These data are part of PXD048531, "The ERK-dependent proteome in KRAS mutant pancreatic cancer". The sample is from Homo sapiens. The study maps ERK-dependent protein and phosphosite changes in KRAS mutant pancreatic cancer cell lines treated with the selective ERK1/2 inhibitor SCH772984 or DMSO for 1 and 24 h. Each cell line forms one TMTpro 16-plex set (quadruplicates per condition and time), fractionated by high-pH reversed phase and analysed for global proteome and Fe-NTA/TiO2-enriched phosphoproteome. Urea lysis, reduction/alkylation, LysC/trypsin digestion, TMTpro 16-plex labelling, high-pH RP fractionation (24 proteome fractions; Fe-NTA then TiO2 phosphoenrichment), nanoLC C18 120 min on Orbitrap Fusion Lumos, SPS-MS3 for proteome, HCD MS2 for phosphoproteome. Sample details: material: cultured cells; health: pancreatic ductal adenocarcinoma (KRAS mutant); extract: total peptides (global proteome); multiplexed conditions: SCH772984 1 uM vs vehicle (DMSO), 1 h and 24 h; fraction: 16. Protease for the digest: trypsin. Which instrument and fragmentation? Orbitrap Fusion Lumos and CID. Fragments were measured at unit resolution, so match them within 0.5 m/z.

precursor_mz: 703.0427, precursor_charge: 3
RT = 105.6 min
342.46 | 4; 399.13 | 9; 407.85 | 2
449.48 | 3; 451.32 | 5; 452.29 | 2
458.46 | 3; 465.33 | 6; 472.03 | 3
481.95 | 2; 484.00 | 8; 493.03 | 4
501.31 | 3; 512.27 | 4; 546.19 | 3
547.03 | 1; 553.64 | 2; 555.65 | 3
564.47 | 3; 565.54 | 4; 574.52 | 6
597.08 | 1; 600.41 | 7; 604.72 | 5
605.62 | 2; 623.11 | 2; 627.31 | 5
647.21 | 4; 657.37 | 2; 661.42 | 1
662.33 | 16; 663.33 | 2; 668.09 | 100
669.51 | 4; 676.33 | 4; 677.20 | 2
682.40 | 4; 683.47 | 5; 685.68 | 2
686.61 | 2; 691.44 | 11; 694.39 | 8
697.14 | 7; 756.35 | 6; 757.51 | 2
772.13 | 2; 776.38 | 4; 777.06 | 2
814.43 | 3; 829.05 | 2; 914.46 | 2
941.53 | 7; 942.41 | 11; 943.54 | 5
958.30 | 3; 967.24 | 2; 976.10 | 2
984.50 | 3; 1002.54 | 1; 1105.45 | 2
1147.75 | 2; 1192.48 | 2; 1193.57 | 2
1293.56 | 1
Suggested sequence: [TMTpro]-PVVTLTSYWEDISHR (confidence 99%)
Modifications: a TMTpro tag on the N-terminus | Error: -0.4 ppm | Share of listed intensity explained: 22% | Protein's organism: Homo sapiens | Order not shown by the fragments: P1-V2, T4-L5, S13-R15
Ions assigned: 399.13 y3; 501.31 b2; 512.27 y4; 600.41 b3; 627.31 y5; 647.21 y10(2+); 676.33 b9(2+); 683.47 b4-H2O; 756.35 y6; 757.51 y6+i; 814.43 b5; 942.41 y7; 943.54 y7+i; 1105.45 y8; 1192.48 y9; 1193.57 y9+i; 1293.56 y10